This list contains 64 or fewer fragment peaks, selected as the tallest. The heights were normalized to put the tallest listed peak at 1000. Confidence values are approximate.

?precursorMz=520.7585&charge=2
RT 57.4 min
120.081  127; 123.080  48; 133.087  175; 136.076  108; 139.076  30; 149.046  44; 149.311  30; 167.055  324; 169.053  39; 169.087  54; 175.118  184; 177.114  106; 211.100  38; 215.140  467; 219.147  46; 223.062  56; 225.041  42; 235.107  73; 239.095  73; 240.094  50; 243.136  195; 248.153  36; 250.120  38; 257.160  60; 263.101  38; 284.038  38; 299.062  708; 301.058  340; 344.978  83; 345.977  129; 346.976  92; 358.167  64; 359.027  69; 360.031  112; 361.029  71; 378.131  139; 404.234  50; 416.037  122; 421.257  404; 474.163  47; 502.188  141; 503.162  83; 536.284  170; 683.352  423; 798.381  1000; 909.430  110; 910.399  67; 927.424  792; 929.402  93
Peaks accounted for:
175.12 y1 +R
421.26 y3 +FV
536.28 y4 +D
683.35 y5 +F
798.38 y6 +D
927.42 y7 +E
243.14 b2 +IE
358.17 b3 +D
257.16 y2-NH3
404.23 y3-NH3
910.40 y7-NH3
215.14 a2
235.11 internal DF-CO
263.10 internal DF
378.13 internal DFD
120.08 F immonium
Hits:
* IEDFDFVR [0.99]
Calculated mass: 1039.4975 Da | Mass error: +4.8 ppm | Matched intensity: 54% | Cleavages seen: 6 of 7 | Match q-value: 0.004 | Neutral mass: 1039.502 Da | Peptide ends: one end was not made by the enzyme | Order not fixed by the main ion series: F6-V7

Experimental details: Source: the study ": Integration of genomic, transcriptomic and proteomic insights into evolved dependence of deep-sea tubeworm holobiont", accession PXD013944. Sample details: organism: Paraescarpia echinospica with endosymbiont; material: trophosome; setting: deep-sea cold seep. The proteins had been digested by trypsin. The instrument was LTQ Orbitrap.